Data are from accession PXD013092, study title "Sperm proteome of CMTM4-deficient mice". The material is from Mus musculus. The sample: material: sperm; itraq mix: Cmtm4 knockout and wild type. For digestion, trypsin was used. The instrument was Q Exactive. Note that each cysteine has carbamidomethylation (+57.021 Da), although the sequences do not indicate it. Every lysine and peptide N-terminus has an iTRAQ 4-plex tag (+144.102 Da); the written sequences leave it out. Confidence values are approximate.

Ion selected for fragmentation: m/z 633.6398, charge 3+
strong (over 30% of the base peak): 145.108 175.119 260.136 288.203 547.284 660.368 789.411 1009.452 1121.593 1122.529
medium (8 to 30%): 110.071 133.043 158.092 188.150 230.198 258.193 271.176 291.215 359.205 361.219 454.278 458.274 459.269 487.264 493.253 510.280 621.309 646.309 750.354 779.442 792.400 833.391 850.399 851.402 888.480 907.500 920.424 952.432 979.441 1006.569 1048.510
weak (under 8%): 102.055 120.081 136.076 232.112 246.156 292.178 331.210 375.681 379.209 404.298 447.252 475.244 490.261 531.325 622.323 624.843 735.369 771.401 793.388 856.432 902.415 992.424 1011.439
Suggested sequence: FSNQETCVEIGESVR
Chance of being right: 99%
Elemental formula: C76[13C]3H127N22[15N]O29S
Monoisotopic mass: 1897.8962 Da
Intensity explained: 37%
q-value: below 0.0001
Peak annotations: imm(E) at 102.055; imm(F) at 120.081; imm(C(cam)) at 133.043; whole tag at 145.108; y1-NH3 at 158.092; y1 at 175.119; b1 at 292.178; y3 at 361.219; b2 at 379.209; b3-H2O at 475.244; y4 at 490.261; b3 at 493.253; y5 at 547.284; b4 at 621.309; y6 at 660.368; b5 at 750.354; y7-H2O at 771.401; y7 at 789.411; b6-H2O at 833.391; b6 at 851.402; y8 at 888.480; b7 at 1011.439; y9 at 1048.510